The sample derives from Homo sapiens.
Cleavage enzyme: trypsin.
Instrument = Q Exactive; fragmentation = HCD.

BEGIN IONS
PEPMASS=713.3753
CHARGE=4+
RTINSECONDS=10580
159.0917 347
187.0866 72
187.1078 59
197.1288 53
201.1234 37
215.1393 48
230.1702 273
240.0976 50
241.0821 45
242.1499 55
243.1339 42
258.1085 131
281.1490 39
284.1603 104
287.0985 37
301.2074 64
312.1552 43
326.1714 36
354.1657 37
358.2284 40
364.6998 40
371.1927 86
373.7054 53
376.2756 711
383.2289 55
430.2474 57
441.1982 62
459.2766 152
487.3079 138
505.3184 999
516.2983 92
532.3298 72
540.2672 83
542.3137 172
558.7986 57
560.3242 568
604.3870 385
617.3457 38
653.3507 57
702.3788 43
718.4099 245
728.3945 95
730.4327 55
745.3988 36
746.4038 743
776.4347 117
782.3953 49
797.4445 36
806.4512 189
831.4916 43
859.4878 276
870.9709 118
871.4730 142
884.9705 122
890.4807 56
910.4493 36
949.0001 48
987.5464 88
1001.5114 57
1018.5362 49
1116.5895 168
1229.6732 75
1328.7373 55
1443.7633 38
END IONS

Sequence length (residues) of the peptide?
A total of 21 residues.

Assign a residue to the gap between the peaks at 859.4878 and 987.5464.
Gap 128.0586: glutamine (Q), residue mass 128.0586.

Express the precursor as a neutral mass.
The value is 2849.472 Da, the product of (m/z − 1.00728) and 4.

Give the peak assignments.
376.2756 (y1) | 505.3184 (y2) | 604.3870 (y3) | 776.4347 (y5) | 890.4807 (y6) | 1018.5362 (y7) | 301.2074 (b1) | 358.2284 (b2) | 459.2766 (b3) | 560.3242 (b4) | 746.4038 (b5) | 859.4878 (b6) | 987.5464 (b7) | 1116.5895 (b8) | 1229.6732 (b9) | 1328.7373 (b10) | 1443.7633 (b11) | 487.3079 (y2-H2O) | 1001.5114 (y7-NH3) | 542.3137 (b4-H2O) | 728.3945 (b5-H2O) | 532.3298 (a4) | 718.4099 (a5) | 831.4916 (a6) | 215.1393 (int(EI-CO)) | 240.0976 (int(QE-H2O)) | 242.1499 (int(IQ)) | 243.1339 (int(EI)) | 258.1085 (int(QE)) | 287.0985 (int(NGD)) | 371.1927 (int(IQE)) | 159.0917 (immonium W) | 230.1702 (whole tag)

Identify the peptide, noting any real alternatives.
[+229.1629]-AGTTWIQEIVDM[+15.9949]IEQNGDVEK[+229.1629]
Probability correct: 0.90

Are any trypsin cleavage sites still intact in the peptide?
None present.

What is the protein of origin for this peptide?
Sulfotransferase 1C2 (SULT1C2, O00338), residues 50 to 70.

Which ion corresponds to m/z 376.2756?
The peak at m/z 376.2756 is the ion y1, which here means the last residue (K), charge 1+.